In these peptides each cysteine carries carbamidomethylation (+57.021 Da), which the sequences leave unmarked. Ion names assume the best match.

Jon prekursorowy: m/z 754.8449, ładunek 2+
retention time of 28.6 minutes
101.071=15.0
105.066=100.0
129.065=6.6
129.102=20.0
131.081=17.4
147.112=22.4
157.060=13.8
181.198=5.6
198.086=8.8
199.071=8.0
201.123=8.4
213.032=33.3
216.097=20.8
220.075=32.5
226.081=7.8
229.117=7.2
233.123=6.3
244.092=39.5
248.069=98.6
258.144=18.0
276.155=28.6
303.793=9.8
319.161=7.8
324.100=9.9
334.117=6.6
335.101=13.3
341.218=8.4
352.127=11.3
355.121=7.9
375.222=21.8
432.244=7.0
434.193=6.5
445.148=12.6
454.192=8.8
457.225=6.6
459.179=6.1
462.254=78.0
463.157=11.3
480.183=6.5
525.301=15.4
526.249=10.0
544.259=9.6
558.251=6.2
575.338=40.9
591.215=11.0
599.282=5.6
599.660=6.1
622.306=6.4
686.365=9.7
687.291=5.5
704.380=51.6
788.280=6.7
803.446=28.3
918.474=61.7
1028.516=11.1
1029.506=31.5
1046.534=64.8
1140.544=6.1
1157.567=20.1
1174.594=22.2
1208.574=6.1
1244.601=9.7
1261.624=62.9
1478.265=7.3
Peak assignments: 101.071 -> Imm-Q, 129.102 -> y1-H2O, 147.112 -> y1, 198.086 -> internal-SQ-H2O, 201.123 -> internal-IS, 216.097 -> internal-SQ, 220.075 -> a2, 229.117 -> internal-VE, 244.092 -> internal-QD, 248.069 -> b2, 258.144 -> y2-H2O, 276.155 -> y2, 335.101 -> b3, 375.222 -> y3, 445.148 -> b4-H2O, 457.225 -> internal-DVEI, 459.179 -> internal-SQQD, 462.254 -> y4, 463.157 -> b4, 575.338 -> y5, 591.215 -> b5, 622.306 -> y11-H2O 2+, 686.365 -> y6-H2O, 704.380 -> y6, 788.280 -> b7-NH3, 803.446 -> y7, 918.474 -> y8, 1028.516 -> y9-H2O, 1029.506 -> y9-NH3, 1046.534 -> y9, 1157.567 -> y10-NH3, 1174.594 -> y10, 1244.601 -> y11-NH3, 1261.624 -> y11
Match: SCSQQDVEISVEK
Assignment confidence: 0.90
Modifications: only the fixed ones
Calculated mass: 1507.6824 Da
Precursor error: -4.8 ppm
Bonds covered: 11 of 12
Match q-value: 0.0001
Protein: Aspartate--tRNA ligase, cytoplasmic (LOC116299569, A0A6P8IAA1)
Position in protein: 207-219

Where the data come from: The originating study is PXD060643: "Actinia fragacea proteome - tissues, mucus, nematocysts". The sample was prepared from Actinia fragacea. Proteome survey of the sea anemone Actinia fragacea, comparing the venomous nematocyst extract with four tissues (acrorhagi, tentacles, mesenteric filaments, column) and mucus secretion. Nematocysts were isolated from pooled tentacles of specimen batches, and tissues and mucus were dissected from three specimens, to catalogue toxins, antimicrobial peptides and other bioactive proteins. Proteins were proteolysed with trypsin. The peptides were measured on Q Exactive HF.